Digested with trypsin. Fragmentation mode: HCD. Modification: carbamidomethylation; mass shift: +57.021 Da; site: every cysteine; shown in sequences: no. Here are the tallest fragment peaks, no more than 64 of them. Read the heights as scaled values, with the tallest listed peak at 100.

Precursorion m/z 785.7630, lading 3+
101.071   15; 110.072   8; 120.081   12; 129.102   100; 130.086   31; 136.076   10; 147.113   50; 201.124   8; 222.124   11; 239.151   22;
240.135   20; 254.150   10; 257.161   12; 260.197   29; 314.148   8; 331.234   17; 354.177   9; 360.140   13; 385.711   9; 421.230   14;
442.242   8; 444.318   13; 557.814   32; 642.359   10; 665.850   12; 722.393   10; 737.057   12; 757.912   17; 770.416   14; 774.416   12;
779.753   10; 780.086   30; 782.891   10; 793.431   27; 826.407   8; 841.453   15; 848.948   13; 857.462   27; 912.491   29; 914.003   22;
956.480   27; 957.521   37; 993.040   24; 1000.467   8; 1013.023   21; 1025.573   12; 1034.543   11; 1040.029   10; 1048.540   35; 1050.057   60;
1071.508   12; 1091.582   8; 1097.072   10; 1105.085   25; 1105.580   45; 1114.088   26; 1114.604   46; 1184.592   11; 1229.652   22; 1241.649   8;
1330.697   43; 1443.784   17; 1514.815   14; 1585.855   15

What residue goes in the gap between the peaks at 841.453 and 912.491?
The observed gap, 71.038, agrees with the residue mass of alanine (A), 71.037.

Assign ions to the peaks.
147.11: y1, 260.20: y2, 331.23: y3, 444.32: y4, 557.81: y10++, 1229.65: y11, 1330.70: y12, 665.85: y12++, 1443.78: y13, 722.39: y13++, 1514.82: y14, 757.91: y14++, 1585.86: y15, 793.43: y15++, 857.46: y16++, 914.00: y17++, 957.52: y18++, 993.04: y19++, 1050.06: y20++, 1114.09: y21++, 257.16: b2, 442.24: b4, 642.36: b6, 770.42: b7, 385.71: b7++, 841.45: b8, 421.23: b8++, 912.49: b9, 1025.57: b10, 1241.65: b12, 956.48: b18++, 1013.02: b19++, 1048.54: b20++, 1105.09: b21++, 129.10: y1-H2O, 130.09: y1-NH3, 848.95: y16-NH3++, 1105.58: y21-NH3++, 239.15: b2-H2O, 240.14: b2-NH3, 354.18: b3-NH3, 1040.03: b20-NH3++, 779.75: precursor-H2O+++, 780.09: precursor-NH3+++, 201.12: internal-SL, 314.15: internal-QNA, 101.07: Q immonium

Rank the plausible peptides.
KQNASLQAAITDAEQRGELALK
Confidence in the match: near certain, 99%

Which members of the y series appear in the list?
y1, y2, y3, y4, y10, y11, y12, y13, y14, y15, y16, y17, y18, y19, y20 and y21.

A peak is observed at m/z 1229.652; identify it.
m/z 1229.652 is labelled y11, which refers to the last 11 residues (DAEQRGELALK), charge 1+.

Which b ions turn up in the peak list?
b2, b4, b6, b7, b8, b9, b10, b12, b18, b19, b20 and b21.

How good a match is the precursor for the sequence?
With a calculated m/z of 785.7591, the error comes to +5.0 ppm.